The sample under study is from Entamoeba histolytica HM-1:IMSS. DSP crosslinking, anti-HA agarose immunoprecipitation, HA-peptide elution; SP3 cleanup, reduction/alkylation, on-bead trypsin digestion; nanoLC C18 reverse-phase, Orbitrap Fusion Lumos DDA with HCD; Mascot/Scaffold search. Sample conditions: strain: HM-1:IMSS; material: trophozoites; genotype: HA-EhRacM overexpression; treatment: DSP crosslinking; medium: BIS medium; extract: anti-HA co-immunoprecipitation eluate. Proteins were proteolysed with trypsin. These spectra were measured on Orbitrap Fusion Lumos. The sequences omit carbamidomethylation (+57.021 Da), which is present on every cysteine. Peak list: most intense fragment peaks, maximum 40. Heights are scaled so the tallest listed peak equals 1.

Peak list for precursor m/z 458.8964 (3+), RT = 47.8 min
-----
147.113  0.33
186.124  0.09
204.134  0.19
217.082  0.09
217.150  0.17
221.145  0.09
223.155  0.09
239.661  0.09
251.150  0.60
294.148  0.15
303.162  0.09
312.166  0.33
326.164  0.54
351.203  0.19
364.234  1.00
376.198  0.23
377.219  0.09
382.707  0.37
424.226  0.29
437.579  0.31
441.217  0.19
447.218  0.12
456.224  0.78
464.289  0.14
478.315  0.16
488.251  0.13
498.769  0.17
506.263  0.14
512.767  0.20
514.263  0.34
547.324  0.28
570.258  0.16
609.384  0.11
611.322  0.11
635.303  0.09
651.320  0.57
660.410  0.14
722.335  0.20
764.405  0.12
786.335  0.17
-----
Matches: {"LHLPQSEEFM(ox)K": "confident, 99%"}
Modifications: oxidation on M10 | Chemical formula: C61H95N15O19S | Calculated mass: 1373.6649 Da | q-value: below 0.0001
Ion assignments: y1 147.113; a2 223.155; b2 251.150; y2 294.148; b3 364.234; y3-CH4SO 377.219; y3 441.217; y4-CH4SO 506.263; y4 570.258; y5-CH4SO 635.303; y6-CH4SO 722.335; y6 786.335
Likely interfering peptide: ERVEHLM(ox)IFGK (3+), giving y2 204.134; y3 351.203; y4 464.289; b4 514.263; y5 611.322; b5 651.320; b6 764.405